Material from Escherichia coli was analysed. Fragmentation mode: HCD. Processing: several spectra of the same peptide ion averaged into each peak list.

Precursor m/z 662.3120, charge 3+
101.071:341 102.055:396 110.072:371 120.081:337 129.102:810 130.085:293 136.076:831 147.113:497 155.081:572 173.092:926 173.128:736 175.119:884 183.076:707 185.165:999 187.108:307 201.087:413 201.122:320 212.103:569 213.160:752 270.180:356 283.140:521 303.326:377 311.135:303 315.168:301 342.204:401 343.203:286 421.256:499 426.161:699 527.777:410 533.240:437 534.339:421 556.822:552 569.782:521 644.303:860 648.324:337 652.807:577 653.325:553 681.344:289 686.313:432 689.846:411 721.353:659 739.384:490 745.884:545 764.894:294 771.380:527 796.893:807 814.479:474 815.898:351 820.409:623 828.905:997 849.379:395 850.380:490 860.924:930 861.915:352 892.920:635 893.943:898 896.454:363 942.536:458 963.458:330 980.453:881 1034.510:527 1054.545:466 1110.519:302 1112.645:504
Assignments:
y1: 175.119
y3: 421.256
y4: 534.339
y7: 896.454
y10^2: 648.324
y12^2: 771.380
y13^2: 828.905
y15^2: 892.920
b2: 201.087
y12-CH4SO^2: 739.384
y13-CH4SO^2: 796.893
y15-CH4SO^2: 860.924
b2-H2O: 183.076
b4-H2O: 311.135
b5-H2O: 426.161
a1: 102.055
a2: 173.092
immonium Q: 101.071
immonium F: 120.081
Likeliest peptide: EAGADVM(ox)RQDTNM(ox)LFVR, 99%
Modified residues: oxidation on M7 and oxidation on M13 | Molecular formula: C81H133N25O29S2 | Matched intensity: 32% | Bond coverage: 8 of 16 | Taxon: Escherichia coli | Order taken from the database: E1-A2, G3-A4, V6-M7, R8-D10, T11-M13, F15-V16